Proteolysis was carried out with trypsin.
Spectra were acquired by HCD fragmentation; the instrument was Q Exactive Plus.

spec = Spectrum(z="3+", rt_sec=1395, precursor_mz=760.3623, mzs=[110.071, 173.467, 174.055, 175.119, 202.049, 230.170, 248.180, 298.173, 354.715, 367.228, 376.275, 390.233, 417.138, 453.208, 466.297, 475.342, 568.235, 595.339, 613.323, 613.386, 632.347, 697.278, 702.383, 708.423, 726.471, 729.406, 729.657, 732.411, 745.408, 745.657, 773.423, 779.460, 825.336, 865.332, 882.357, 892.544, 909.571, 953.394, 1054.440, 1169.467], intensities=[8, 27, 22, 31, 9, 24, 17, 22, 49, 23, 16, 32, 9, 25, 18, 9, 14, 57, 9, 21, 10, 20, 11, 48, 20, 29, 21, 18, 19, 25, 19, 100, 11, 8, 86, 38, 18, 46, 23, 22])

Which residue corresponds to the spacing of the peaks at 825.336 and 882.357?
Spacing 57.021 -> glycine (G), residue mass 57.021.

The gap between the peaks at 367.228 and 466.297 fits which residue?
The spacing comes out at 99.069. That corresponds to valine (V), residue mass 99.068.

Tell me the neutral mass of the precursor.
2278.065 Da, i.e. (m/z − 1.00728) × 3.

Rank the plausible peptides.
(tmt)-HVELALW(diox)DTAGQEDYDR, 90%

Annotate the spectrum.
imm(H) (110.071), y1+ (175.119), whole tag (230.170), b3++ (298.173), b4++ (354.715), b1+ (367.228), b5++ (390.233), y3+ (453.208), b2+ (466.297), y4+ (568.235), b3+ (595.339), b8++ (613.323), y5+ (697.278), b4+ (708.423), b5+ (779.460), y6+ (825.336), y7-NH3+ (865.332), y7+ (882.357), b6+ (892.544), y8+ (953.394), y9+ (1054.440), y10+ (1169.467)

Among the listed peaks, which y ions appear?
y1, y3, y4, y5, y6, y7, y8, y9 and y10.

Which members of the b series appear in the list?
b1, b2, b3, b4, b5, b6 and b8.

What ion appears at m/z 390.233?
The m/z 390.233 peak is b5++, meaning the first 5 residues (HVELA), charge 2+.